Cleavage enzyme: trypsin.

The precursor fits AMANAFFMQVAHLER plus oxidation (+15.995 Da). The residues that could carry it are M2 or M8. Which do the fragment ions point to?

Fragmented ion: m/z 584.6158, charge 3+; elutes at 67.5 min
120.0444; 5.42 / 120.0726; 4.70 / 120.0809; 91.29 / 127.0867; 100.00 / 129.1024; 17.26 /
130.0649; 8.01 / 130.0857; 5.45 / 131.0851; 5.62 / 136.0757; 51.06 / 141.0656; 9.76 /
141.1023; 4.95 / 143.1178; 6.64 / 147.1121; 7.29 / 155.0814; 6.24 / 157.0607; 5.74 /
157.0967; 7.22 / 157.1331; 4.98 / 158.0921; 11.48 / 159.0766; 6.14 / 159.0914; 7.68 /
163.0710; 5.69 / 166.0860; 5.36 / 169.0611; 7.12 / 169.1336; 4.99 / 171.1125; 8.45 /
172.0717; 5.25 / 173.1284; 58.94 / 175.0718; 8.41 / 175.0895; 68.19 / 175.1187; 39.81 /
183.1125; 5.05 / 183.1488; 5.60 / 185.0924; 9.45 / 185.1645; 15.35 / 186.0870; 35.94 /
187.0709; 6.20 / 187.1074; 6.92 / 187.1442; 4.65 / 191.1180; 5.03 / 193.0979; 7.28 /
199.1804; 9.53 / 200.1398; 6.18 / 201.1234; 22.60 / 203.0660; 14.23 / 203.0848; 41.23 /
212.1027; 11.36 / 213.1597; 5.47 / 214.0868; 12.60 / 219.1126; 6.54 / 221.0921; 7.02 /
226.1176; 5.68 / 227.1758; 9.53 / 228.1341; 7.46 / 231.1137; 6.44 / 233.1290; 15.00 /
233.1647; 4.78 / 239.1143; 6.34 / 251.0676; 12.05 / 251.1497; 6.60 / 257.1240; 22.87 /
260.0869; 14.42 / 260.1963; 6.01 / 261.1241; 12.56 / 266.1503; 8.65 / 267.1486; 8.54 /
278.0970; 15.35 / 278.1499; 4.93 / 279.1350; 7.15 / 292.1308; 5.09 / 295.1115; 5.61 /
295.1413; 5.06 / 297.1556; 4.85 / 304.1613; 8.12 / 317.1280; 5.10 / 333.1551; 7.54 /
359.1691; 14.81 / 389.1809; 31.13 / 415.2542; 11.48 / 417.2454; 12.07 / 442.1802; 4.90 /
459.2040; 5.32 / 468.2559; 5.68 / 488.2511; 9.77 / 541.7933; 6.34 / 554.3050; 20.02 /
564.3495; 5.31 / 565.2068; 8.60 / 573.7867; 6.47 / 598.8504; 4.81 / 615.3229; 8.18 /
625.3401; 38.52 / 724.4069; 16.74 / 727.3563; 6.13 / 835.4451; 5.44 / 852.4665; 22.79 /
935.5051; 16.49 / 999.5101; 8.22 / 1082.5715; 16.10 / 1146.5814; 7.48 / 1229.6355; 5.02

The ion evidence from b2 at 203.0848, y8 at 999.5101 and y9 at 1146.5814 matches a modified M8 and not a modification on M2. The modification is on M8: AMANAFFM[+15.9949]QVAHLER.

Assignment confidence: 99%
Interpreted peaks: 120.0809 Imm-F, 158.0921 y1-NH3, 175.0895 a2, 175.1187 y1, 203.0848 b2, 257.1240 int(ANA), 304.1613 y2, 317.1280 int(MAN), 333.1551 int(NAF), 417.2454 y3, 442.1802 b5-NH3, 459.2040 b5, 541.7933 y9-CH4SO^2, 554.3050 y4, 573.7867 y9^2, 625.3401 y5, 724.4069 y6, 835.4451 y7-NH3, 852.4665 y7, 935.5051 y8-CH4SO, 999.5101 y8, 1082.5715 y9-CH4SO, 1146.5814 y9, 1229.6355 y10-CH4SO